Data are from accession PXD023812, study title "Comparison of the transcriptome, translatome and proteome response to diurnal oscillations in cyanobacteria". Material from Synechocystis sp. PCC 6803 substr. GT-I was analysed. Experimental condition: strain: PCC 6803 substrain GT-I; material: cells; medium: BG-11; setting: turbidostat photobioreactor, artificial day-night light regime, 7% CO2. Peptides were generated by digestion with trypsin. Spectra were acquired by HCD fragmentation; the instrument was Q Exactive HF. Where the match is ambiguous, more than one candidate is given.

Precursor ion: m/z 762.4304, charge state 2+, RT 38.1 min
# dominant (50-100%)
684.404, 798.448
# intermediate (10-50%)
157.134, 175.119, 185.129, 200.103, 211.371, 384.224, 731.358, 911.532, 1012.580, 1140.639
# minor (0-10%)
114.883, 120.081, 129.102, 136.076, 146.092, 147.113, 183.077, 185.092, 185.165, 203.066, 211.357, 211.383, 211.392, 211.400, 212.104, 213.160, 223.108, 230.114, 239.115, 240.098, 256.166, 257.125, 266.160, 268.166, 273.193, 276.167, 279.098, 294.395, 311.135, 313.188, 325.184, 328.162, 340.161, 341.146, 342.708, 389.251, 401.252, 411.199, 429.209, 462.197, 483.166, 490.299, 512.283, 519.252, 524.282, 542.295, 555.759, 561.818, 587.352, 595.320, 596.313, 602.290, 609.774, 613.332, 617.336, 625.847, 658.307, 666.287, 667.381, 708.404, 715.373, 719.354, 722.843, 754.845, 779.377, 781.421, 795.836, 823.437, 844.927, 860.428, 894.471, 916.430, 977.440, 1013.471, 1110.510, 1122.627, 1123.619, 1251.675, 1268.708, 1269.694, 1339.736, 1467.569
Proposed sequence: ALAQQTINPPTLTR
Estimated probability: 99%
Elemental formula: C66H114N20O21; Error: -0.3 ppm
Labelled peaks: 175.12 [y1], 276.17 [y2], 389.25 [y3], 490.30 [y4], 587.35 [y5], 684.40 [y6], 798.45 [y7], 911.53 [y8], 1012.58 [y9], 1140.64 [y10], 1268.71 [y11], 1339.74 [y12], 185.13 [b2], 256.17 [b3], 384.22 [b4], 512.28 [b5], 613.33 [b6], 667.38 [y6-17], 781.42 [y7-17], 1122.63 [y10-18], 1123.62 [y10-17], 561.82 [y10-18^2], 1251.68 [y11-17], 625.85 [y11-18^2], 595.32 [b6-18], 708.40 [b7-18], 823.44 [b8-17], 157.13 [a2], 200.10 [int(AQ)], 212.10 [int(NP)], 230.11 [int(QT)], 257.13 [int(QQ)], 313.19 [int(LAQ)], 328.16 [int(AQQ)], 429.21 [int(AQQT)]